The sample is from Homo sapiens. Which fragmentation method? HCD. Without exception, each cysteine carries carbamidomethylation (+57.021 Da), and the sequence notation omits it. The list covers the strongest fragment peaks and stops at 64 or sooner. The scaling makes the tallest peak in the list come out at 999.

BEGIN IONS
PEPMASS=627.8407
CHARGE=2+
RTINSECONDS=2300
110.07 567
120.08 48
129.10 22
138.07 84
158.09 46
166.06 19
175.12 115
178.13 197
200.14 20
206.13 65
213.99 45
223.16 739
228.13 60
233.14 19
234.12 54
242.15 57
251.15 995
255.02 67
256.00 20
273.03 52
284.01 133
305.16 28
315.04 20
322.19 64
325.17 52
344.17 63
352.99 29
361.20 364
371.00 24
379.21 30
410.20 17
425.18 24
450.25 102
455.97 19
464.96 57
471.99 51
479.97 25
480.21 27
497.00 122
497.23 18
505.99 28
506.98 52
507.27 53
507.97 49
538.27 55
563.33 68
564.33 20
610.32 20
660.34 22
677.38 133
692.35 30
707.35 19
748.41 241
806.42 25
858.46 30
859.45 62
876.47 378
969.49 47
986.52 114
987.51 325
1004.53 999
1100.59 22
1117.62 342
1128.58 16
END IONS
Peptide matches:
1. HLQQANIQFR	99%
Modifications: none
Elemental formula: C55H87N19O15
Mass error: +3.1 ppm
Matched intensity: 77%
Cleavages seen: 9 of 9
Protein match: Cytoplasmic dynein 1 heavy chain 1 (DYNC1H1, Q14204)
Observed mass: 1253.667 Da
Peak annotations: 175.12 is y_1+; 322.19 is y_2+; 450.25 is y_3+; 563.33 is y_4+; 677.38 is y_5+; 748.41 is y_6+; 876.47 is y_7+; 1004.53 is y_8+; 1117.62 is y_9+; 251.15 is b_2+; 379.21 is b_3+; 507.27 is b_4+; 692.35 is b_6+; 158.09 is y_1-NH3+; 305.16 is y_2-NH3+; 859.45 is y_7-NH3+; 987.51 is y_8-NH3+; 1100.59 is y_9-NH3+; 233.14 is b_2-H2O+; 361.20 is b_3-H2O+; 223.16 is a_2+; 200.14 is internal NI-CO; 228.13 is internal NI; 242.15 is internal LQ; 110.07 is imm. H; 120.08 is imm. F